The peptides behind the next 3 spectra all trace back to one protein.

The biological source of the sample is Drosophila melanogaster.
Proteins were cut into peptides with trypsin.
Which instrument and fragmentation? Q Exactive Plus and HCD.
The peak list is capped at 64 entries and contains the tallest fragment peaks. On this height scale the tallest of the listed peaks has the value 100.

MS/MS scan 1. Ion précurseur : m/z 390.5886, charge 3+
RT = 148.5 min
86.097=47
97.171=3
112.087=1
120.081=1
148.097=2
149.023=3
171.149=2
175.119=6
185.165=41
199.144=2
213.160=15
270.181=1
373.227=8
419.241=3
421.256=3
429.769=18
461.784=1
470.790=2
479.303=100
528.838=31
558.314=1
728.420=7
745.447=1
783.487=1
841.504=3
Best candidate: LVVLGIRPFR [0.99]
Interpreted peaks: 86.097 = imm(L/I) | 112.087 = imm(R-NH3) | 120.081 = imm(F) | 171.149 = VV-CO internal | 175.119 = y1 | 185.165 = a2 | 199.144 = VV internal | 213.160 = b2 | 270.181 = VLG internal | 373.227 = y6^2 | 419.241 = y3 | 421.256 = y7-NH3^2 | 429.769 = y7^2 | 470.790 = y8-NH3^2 | 479.303 = y8^2 | 528.838 = y9^2 | 558.314 = y4-NH3 | 728.420 = y6-NH3 | 745.447 = y6 | 841.504 = y7-NH3

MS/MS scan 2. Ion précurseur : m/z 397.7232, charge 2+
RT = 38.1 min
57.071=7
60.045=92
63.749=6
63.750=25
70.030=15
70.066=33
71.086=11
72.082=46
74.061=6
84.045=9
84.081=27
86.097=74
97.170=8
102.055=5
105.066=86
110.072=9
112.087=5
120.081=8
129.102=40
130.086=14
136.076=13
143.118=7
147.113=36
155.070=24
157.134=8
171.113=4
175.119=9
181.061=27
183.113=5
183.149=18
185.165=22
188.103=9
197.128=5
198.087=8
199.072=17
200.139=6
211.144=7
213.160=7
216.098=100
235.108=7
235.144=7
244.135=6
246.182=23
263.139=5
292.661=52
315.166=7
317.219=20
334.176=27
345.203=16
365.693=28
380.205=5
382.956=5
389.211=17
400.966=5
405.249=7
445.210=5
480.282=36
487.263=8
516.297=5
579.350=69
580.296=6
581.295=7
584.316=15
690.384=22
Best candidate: SQVYAVK [0.99]
Interpreted peaks: 60.045 = a1 | 72.082 = imm(V) | 84.045 = imm(Q-NH3) | 84.081 = imm(K-NH3) | 129.102 = y1-H2O | 130.086 = y1-NH3 | 136.076 = imm(Y) | 143.118 = AV-CO internal | 147.113 = y1 | 171.113 = AV internal | 188.103 = a2 | 198.087 = b2-H2O | 199.072 = b2-NH3 | 216.098 = b2 | 235.108 = YA internal | 235.144 = VY-CO internal | 246.182 = y2 | 263.139 = VY internal | 315.166 = b3 | 317.219 = y3 | 334.176 = VYA internal | 389.211 = precursor-NH3^2 | 480.282 = y4 | 579.350 = y5 | 690.384 = y6-NH3

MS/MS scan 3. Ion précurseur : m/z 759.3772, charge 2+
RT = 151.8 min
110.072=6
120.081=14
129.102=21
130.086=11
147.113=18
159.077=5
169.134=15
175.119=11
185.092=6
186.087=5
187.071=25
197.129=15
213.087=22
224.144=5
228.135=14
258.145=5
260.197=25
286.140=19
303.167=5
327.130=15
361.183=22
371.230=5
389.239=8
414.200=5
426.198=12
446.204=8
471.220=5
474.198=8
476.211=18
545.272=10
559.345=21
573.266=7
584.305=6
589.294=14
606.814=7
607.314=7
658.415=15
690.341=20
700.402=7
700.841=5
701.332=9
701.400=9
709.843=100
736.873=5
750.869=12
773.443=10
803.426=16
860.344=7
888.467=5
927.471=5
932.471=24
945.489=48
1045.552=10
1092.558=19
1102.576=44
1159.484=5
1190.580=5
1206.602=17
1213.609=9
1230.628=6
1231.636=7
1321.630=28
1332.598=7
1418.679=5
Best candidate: VPDNFGDDVGLELK [0.99]
Interpreted peaks: 120.081 = imm(F) | 129.102 = y1-H2O | 130.086 = y1-NH3 | 147.113 = y1 | 169.134 = a2 | 185.092 = PD-CO internal | 197.129 = b2 | 213.087 = PD internal | 260.197 = y2 | 327.130 = PDN internal | 371.230 = y3-H2O | 389.239 = y3 | 426.198 = b4 | 474.198 = PDNF internal | 545.272 = a5 | 559.345 = y5 | 573.266 = b5 | 658.415 = y6 | 700.841 = y13-H2O^2 | 701.332 = y13-NH3^2 | 709.843 = y13^2 | 750.869 = precursor-NH3^2 | 773.443 = y7 | 860.344 = b8 | 888.467 = y8 | 927.471 = y9-H2O | 945.489 = y9 | 1092.558 = y10 | 1206.602 = y11 | 1321.630 = y12 | 1418.679 = y13

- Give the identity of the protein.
  Regulator of nonsense transcripts 1 homolog (Upf1, Q9VYS3).

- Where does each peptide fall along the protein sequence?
  VPDNFGDDVGLELK (360-373), SQVYAVK (455-461), LVVLGIRPFR (669-678).

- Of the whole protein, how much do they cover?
  Of 1180 residues, they cover 31 (3%).